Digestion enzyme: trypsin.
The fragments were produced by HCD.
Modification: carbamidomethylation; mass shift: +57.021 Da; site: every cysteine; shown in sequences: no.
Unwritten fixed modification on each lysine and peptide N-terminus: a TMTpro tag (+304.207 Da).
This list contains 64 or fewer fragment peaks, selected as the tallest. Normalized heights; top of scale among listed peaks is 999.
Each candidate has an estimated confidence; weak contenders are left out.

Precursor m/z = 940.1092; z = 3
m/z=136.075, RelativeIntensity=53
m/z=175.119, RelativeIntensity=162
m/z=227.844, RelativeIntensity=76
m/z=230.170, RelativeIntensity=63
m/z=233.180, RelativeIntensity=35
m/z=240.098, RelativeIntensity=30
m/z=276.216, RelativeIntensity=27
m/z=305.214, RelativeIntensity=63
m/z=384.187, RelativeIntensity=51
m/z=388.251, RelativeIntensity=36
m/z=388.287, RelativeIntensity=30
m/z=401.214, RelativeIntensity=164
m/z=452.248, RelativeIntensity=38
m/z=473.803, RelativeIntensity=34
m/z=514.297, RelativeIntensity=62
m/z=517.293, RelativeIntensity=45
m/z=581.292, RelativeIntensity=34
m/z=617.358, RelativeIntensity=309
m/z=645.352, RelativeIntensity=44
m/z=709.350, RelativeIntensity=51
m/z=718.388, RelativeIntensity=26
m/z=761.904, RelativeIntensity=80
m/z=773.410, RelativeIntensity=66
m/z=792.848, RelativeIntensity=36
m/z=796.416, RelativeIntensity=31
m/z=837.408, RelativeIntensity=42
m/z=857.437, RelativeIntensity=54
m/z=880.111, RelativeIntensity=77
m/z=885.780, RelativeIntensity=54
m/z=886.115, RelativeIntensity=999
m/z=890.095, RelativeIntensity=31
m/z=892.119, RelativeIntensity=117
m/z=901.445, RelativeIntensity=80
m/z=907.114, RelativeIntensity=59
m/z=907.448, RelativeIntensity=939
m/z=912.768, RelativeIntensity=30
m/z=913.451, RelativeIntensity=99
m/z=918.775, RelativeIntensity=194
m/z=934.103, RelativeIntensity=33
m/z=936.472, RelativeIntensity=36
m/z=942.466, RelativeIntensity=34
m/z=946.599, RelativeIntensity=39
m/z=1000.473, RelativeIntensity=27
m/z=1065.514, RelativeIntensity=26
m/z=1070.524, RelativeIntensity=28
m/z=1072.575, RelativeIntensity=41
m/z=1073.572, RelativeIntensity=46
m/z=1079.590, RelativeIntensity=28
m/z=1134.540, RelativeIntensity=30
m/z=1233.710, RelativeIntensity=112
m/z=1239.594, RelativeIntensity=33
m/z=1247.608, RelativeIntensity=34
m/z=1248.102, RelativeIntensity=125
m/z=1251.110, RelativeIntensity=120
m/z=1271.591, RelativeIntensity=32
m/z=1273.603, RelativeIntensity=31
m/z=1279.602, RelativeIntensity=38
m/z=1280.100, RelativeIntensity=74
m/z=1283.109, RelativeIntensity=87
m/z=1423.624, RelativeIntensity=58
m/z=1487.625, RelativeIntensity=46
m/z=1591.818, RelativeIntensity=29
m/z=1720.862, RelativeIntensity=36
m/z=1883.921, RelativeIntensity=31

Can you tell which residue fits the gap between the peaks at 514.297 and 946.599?
The peaks are 432.302 apart, matching lysine (K) with a TMTpro tag with residue mass 432.302.

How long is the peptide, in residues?
It contains 18 residues.

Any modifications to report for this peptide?
Yes. Present: oxidation on M1 and phosphorylation on S7.

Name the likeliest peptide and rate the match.
M[Oxidation]EQQYES[Phospho]SSDGTEKLPER 85% or M[Oxidation]EQQYESS[Phospho]SDGTEKLPER 10%
The peaks do not settle the modification site.

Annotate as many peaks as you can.
  907.448 prec-H3PO4^3
  617.358 y8^2
  918.775 prec-CH4SO^3
  401.214 y3
  175.119 y1
  1233.710 y8
  761.904 y11^2
  773.410 b4-CH4SO
  305.214 cleaved tag
  514.297 y4
  136.075 Imm-Y
  709.350 b3
  384.187 y3-NH3
  1487.625 b10-H3PO4
  517.293 b2-CH4SO
  645.352 b3-CH4SO
  837.408 b4
  946.599 y5
  452.248 b1
  936.472 b5-CH4SO
  1720.862 y13-H3PO4
  942.466 y14-H3PO4^2
  581.292 b2
  473.803 y5^2
  934.103 prec-H2O^3
  1883.921 y14-H3PO4
  1273.603 b17-H3PO4^2
  796.416 y12-H3PO4^2
  1591.818 y12-H3PO4
  1070.524 y16-H3PO4^2
  1000.473 b5
  718.388 y10^2
  1065.514 b6-CH4SO

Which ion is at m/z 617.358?
The ion y8^2 accounts for m/z 617.358: the last 8 residues (GTEKLPER), charge 2+.

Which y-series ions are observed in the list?
y1, y3, y4, y5, y8, y10 and y11.

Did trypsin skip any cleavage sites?
After K14; 1 in total.

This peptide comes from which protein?
Transcriptional regulator ATRX (ATRX, P46100), residues 1005 to 1022.